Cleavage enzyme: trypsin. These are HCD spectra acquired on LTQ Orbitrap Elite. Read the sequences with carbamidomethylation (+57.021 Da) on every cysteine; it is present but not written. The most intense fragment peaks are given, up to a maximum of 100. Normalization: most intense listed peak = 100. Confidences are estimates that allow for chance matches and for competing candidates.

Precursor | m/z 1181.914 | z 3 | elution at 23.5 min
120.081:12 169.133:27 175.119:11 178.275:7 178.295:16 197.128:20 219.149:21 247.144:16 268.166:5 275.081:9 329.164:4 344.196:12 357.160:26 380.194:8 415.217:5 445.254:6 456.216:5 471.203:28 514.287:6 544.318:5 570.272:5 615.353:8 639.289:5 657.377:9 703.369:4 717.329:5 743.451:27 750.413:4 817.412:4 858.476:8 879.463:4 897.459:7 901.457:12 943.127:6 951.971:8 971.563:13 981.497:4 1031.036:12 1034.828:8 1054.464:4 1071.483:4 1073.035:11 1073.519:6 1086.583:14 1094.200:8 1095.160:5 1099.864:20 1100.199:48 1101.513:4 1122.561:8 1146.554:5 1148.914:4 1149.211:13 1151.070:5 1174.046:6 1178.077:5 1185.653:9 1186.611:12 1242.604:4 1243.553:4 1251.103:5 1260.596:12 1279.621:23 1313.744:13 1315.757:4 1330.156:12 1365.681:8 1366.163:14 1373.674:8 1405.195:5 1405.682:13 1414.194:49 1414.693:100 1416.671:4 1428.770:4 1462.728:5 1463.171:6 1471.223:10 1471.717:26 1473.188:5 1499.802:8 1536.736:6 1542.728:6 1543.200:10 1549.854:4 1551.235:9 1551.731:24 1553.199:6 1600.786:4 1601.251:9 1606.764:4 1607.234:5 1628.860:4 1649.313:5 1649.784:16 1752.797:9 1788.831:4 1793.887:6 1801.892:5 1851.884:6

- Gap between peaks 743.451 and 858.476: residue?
  Gap of 115.025 observed, consistent with residue mass 115.027 for aspartate (D).

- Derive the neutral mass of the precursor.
  Using (m/z − 1.00728) × 3, the mass is 3542.720 Da.

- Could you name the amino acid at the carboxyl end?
  Arginine, R.

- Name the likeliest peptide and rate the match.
  VFPVCNPATGEQVCEVQEADKVDIDKAVQAAR 0.99

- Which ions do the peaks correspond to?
  y1 +R 175.119, y4 +QAA 445.254, y5 +V 544.318, y6 +A 615.353, y7 +K 743.451, y8 +D 858.476, y9 +I 971.563, y10 +D 1086.583, y11 +V 1185.653, y12 +K 1313.744, y12 2+ 657.377, y13 +D 1428.770, y14 +A 1499.802, y14 2+ 750.413, y15 +E 1628.860, y19 2+ 1073.035, y20 2+ +V 1122.561, y21 2+ +Q 1186.611, y22 2+ +E 1251.103, y23 2+ +G 1279.621, y24 2+ +T 1330.156, y25 2+ +A 1365.681, y26 2+ +P 1414.194, y27 2+ +N 1471.223, y28 2+ +C 1551.235, y29 2+ +V 1600.786, y30 2+ +P 1649.313, y30 3+ 1099.864, b2 +VF 247.144, b3 +P 344.196, b6 +VCN 717.329, b30 2+ 1649.784, y21-NH3 2+ 1178.077, y22-NH3 2+ 1242.604, y26-H2O 2+ 1405.195, y26-NH3 2+ 1405.682, y27-NH3 2+ 1462.728, y28-NH3 2+ 1542.728, a2 219.149, PVC internal 357.160, PVCN internal 471.203, PVCNPA internal 639.289, imm F 120.081, y30 3+ iso1 1100.199, y26 2+ iso1 1414.693, y27 2+ iso1 1471.717, y28 2+ iso1 1551.731